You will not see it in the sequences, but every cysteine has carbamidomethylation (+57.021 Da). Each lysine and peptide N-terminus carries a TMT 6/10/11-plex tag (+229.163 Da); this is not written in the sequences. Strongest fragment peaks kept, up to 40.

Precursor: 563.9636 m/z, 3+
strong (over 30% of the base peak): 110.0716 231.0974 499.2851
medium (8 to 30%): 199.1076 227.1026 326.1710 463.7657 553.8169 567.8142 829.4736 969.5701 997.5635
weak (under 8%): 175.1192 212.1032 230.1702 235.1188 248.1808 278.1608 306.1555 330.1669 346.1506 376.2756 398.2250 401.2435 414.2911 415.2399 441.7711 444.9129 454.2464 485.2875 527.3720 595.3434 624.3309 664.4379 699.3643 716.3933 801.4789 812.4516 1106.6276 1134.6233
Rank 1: RGESGLPAHPEVPD
Confidence in the match: 99%
Next best: nothing close
Molecular formula: C70[13C]4H117N20[15N]O24
Calculated monoisotopic mass: 1688.8685 Da
Mass error: +0.3 ppm
Matched intensity: 85%
Bond coverage: 7 of 13
Protein: LIM domain kinase 1 (LIMK1, P53667)
Location: 634-647
Species: Homo sapiens
Precursor neutral mass: 1688.869 Da
Order not shown by the fragments: R1-G5, P10-E11, P13-D14
Peak assignments:
* 231.0974 = y2
* 330.1669 = y3
* 716.3933 = b5
* 829.4736 = b6
* 415.2399 = b6^2
* 463.7657 = b7^2
* 997.5635 = b8
* 499.2851 = b8^2
* 1134.6233 = b9
* 567.8142 = b9^2
* 278.1608 = b3-17^2
* 699.3643 = b5-17
* 812.4516 = b6-17
* 801.4789 = a6
* 969.5701 = a8
* 1106.6276 = a9
* 199.1076 = int. PE-28
* 227.1026 = int. PE
* 235.1188 = int. HP
* 306.1555 = int. PAH
* 326.1710 = int. PEV
* 110.0716 = imm(H)
* 230.1702 = cleaved tag

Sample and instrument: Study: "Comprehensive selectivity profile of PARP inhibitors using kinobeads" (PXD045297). Material from Homo sapiens was analysed. Lysate mix (HEK293, K-562, placenta, HepG2) incubated with kinobeads and inhibitor dose series (30 uM start, 5-fold dilution); TMT labelled, no offline fractionation, Orbitrap LC-MS/MS. Sample conditions: material: lysate mix of HEK293, K-562, HepG2 cells and placenta; method: kinobeads pull-down, TMT labelled. Protease: trypsin.